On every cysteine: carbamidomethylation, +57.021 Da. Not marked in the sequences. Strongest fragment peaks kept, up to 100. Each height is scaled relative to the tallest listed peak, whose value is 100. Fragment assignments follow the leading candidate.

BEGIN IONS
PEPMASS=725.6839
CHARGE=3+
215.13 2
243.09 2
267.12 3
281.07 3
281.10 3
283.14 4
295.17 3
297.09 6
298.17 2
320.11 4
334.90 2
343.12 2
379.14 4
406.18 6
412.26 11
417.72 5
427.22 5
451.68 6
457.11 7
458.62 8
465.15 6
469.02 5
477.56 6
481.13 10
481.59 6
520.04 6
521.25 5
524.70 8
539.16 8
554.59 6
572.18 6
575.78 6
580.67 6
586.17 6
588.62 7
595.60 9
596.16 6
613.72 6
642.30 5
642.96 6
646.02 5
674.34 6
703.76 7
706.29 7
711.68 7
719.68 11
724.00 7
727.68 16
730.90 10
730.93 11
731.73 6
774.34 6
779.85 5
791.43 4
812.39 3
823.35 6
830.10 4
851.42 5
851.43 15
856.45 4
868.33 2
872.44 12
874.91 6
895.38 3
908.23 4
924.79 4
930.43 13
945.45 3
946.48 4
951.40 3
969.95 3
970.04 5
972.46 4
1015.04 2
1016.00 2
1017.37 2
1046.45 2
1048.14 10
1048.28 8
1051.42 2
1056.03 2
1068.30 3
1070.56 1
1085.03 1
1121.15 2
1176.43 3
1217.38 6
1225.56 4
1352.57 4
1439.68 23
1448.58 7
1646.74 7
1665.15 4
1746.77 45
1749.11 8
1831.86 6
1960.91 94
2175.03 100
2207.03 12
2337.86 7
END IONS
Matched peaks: 298.17 b3-H2O, 406.18 y6-NH3^2, 719.68 precursor-H2O^3, 779.85 y12^2, 823.35 y13^2, 930.43 y15^2, 1746.77 y14, 1960.91 y16, 2175.03 precursor
Shortlist:
1. TLTLTSTQYNSHKEYTCK [toss-up, 55%]
Observed mass: 2174.030 Da

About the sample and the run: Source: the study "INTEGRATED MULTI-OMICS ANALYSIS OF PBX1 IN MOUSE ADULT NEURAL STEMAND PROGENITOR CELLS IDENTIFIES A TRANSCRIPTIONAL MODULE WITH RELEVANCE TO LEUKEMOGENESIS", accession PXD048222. Species of origin: Mus musculus. Protein cleavage by trypsin. MS/MS acquired on timsTOF Pro 2. Fragments with a clear isotope pattern were recalculated as singly charged ions.